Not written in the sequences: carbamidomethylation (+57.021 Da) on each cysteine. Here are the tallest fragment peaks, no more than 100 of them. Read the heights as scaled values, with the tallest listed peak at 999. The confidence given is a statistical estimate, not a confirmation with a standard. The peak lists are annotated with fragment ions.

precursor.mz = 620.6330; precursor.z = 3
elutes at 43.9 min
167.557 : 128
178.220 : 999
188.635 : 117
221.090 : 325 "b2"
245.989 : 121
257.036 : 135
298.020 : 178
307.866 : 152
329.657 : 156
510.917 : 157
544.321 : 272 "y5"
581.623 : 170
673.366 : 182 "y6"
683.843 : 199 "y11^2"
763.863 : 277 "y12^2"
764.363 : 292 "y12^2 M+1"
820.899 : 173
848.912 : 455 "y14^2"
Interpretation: YGICAHENK(gg)ELANAR
Probability: 90%
Modifications: a diglycine remnant of ubiquitin on K9
Elemental formula: C77H122N26O26S
Calculated mass: 1858.8744 Da
Explained intensity: 45%
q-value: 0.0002
Protein match: Palmitoyltransferase ZDHHC13 (ZDHHC13, Q8IUH4)
Position in protein: 25-39
Protein's organism: Homo sapiens
Observed mass: 1858.877 Da
Order taken from the database: A5-K9, L11-R15

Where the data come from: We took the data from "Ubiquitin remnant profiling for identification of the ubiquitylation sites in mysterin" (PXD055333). The sample was prepared from Homo sapiens. Digestion was done with trypsin. Acquired on Orbitrap Fusion Lumos with HCD.